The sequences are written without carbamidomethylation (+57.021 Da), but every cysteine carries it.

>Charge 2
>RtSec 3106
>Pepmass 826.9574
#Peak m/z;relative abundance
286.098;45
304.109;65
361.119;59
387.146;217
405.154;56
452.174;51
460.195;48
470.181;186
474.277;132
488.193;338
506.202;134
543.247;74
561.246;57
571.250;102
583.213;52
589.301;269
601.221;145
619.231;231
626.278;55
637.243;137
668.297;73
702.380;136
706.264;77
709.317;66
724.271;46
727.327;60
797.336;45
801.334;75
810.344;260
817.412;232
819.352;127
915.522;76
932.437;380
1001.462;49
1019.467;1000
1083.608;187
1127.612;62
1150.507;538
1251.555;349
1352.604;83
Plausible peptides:
* GIVGAQGPLGAGIALACK - 60%
* none of these - 40%
Precursor neutral mass: 1651.900 Da
Ion assignments: 1127.612: y12

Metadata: The sample: organism: Macaca fascicularis; material: sperm. Proteins were subjected to digestion with trypsin. These spectra were measured on timsTOF Pro.